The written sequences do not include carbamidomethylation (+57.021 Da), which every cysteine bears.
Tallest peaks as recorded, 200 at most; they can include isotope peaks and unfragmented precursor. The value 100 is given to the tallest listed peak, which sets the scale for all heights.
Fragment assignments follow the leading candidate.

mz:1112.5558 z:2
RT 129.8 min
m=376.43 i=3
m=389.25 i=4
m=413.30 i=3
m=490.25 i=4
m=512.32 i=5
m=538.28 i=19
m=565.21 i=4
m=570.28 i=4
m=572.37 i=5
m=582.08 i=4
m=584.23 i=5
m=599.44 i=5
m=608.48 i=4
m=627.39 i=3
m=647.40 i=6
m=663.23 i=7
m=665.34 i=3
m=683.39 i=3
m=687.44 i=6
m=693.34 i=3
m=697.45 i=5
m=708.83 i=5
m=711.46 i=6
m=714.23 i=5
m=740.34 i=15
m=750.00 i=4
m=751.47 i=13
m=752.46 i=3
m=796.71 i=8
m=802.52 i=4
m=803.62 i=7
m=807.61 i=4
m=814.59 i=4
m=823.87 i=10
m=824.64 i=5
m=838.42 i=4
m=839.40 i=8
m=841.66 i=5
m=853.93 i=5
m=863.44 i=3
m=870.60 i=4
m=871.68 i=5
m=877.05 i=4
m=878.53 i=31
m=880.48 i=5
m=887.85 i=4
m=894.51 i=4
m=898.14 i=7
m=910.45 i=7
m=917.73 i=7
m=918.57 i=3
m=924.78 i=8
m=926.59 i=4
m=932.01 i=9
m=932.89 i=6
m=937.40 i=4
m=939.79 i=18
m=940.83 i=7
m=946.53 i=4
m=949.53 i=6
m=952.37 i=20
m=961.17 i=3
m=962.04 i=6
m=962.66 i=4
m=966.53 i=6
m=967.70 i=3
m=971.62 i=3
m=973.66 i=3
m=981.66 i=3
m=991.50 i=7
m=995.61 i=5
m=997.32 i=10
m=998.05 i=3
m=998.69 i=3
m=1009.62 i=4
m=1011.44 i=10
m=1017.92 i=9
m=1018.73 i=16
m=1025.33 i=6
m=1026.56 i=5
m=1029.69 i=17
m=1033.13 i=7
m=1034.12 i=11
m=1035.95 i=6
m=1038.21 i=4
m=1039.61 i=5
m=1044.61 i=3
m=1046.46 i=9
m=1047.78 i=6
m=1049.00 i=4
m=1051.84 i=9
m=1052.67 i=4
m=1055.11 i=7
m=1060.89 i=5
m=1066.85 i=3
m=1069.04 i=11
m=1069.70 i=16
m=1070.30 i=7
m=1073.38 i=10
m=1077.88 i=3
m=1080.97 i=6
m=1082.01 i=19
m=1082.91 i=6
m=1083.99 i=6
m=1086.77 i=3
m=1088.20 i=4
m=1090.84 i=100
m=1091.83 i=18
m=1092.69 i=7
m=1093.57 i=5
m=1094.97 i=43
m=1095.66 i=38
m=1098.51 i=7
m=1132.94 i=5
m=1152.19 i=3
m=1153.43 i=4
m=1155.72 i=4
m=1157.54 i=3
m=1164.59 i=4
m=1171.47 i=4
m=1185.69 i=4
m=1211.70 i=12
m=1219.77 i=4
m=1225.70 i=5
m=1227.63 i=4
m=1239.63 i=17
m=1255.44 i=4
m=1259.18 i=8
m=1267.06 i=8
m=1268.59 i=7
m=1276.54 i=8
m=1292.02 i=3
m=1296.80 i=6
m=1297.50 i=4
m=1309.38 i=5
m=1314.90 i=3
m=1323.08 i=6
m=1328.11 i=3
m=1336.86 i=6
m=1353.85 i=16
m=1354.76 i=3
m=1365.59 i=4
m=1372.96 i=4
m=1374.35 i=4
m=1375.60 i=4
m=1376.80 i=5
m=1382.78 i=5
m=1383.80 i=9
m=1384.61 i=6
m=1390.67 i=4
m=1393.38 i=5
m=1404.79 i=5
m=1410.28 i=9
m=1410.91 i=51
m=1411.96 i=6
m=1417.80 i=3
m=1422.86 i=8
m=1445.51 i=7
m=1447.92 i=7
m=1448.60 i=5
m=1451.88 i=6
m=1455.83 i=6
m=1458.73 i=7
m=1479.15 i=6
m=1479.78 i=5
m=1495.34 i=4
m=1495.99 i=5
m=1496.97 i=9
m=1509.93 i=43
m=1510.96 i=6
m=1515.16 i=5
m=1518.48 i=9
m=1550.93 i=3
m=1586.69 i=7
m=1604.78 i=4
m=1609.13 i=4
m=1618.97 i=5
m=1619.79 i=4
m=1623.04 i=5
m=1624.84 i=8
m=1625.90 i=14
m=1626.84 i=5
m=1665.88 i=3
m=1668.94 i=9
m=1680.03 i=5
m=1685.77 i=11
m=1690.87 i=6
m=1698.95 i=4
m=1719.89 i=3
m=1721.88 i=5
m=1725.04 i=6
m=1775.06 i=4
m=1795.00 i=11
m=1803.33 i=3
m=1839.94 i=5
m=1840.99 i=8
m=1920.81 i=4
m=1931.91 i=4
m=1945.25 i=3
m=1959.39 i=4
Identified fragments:
647.40: y7
807.61: y8
878.53: y9
991.50: y10
1239.63: y12
1296.80: y13
1353.85: y14
1410.91: y15
1509.93: y16
1623.04: y17
1680.03: y18
1795.00: y19
1018.73: y22 2+
814.59: b9
871.68: b10
1417.80: b16
1721.88: b19
697.45: b8-H2O
796.71: b9-H2O
687.44: a8
1354.76: y14 iso1
1411.96: y15 iso1
1510.96: y16 iso1
First choice: GMLGAN(deam)GIVGGGFTLACGSALTAK
Assignment confidence: 95%
Modified residues: deamidation on N6
Calculated mass: 2223.1028 Da
Error: -2.6 ppm
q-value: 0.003
Protein: Acetoin:2,6-dichlorophenolindophenol oxidoreductase subunit alpha (acoA, O31404)
Location: 116-139
Species: Bacillus subtilis
Measured neutral mass: 2223.097 Da

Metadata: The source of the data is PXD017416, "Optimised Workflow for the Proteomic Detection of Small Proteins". The biological source of the sample is Bacillus subtilis subsp. subtilis str. 168. Conditions of this sample: strain: 168 trp+; material: cells; extract: Lys-C digest; method: LTQ Orbitrap Elite, CID. Fragmentation was done with CID. Fragments were measured at unit resolution, so match them within 0.5 m/z.